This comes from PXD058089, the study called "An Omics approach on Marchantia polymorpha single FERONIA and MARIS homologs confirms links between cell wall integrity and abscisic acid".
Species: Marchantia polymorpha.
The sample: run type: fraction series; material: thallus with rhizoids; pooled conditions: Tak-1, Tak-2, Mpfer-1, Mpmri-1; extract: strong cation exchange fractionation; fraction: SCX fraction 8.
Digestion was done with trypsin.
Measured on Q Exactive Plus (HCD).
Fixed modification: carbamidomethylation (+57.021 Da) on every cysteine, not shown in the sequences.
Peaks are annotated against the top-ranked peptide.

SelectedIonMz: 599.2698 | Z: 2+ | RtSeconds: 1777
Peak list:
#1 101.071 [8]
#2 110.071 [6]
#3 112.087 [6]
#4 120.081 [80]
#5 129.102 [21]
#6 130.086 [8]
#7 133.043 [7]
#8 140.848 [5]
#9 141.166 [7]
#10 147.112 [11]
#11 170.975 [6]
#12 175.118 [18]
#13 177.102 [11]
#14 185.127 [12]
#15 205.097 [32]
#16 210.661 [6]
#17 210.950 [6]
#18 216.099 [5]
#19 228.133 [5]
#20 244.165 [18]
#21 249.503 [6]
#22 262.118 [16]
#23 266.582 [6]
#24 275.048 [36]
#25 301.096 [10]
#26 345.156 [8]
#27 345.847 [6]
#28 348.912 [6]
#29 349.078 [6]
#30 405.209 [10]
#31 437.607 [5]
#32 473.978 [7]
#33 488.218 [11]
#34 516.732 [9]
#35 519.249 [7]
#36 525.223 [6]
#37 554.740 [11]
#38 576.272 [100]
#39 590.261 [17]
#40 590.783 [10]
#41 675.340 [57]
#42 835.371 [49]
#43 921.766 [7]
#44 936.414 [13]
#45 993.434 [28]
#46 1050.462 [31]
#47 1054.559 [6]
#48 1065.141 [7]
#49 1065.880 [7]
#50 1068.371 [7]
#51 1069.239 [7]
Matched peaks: y1+ +R at 175.12, y3+ +TE at 405.21, y4+ +N at 519.25, y5+ +G at 576.27, y6+ +V at 675.34, y7+ +C at 835.37, y8+ +T at 936.41, y9+ +G at 993.43, y10+ +G at 1050.46, b2+ +FG at 205.10, b3+ +G at 262.12, y9-H2O++ at 488.22, y10-H2O++ at 516.73, b4-H2O+ at 345.16, a2+ at 177.10, precursor-H2O++ at 590.26, int. NT at 216.10, R-NH3 immonium at 112.09, F immonium at 120.08, C(cam) immonium at 133.04
Top hit: FGGTCVGNTER (firm, 99%)
Modified residues: only the fixed ones; Formula: C48H76N16O18S; Mass error: +0.5 ppm; Backbone bonds with an ion: 9 of 10; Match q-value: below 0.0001